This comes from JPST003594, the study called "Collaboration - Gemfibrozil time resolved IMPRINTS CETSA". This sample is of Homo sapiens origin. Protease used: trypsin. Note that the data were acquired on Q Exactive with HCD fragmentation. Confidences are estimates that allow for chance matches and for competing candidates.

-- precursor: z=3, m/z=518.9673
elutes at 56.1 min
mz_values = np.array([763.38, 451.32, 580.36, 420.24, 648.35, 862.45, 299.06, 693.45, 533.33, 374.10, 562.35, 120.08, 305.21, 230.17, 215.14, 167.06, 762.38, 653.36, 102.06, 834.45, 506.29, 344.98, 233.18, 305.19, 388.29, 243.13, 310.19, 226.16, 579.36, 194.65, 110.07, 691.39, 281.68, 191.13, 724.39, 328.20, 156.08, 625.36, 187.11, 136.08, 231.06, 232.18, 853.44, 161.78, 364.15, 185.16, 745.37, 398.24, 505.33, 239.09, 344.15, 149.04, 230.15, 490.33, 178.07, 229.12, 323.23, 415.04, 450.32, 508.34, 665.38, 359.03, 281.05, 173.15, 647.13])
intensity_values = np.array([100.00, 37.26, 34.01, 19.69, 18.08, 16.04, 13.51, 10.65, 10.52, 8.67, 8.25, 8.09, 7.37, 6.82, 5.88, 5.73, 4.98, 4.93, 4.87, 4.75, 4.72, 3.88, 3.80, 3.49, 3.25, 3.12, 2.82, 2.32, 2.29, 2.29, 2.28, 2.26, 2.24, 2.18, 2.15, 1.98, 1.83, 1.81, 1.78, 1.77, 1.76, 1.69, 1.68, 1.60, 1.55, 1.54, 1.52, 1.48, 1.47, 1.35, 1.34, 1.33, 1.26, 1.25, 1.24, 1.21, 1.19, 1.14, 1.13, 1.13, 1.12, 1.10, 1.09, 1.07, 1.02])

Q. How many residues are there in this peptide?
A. The peptide has 8 residues.

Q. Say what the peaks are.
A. y1 451.32; y1 2+ 226.16; y2 580.36; y3 693.45; b1 420.24; b2 533.33; b3 648.35; b4 763.38; b5 862.45; y2-H2O 562.35; y2-H2O 2+ 281.68; b4-H2O 745.37; a2 505.33; a5 834.45; internal LE-CO 215.14; internal LD 229.12; internal DD 231.06; internal LE 243.13; internal LDD 344.15; immonium E 102.06; intact tag 305.21

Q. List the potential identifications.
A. [TMTpro]-DLDDVLEK[TMTpro]
Reliability: confident

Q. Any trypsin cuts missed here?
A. No missed sites.

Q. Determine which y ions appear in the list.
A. y1, y2 and y3.

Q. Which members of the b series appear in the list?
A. b1, b2, b3, b4 and b5.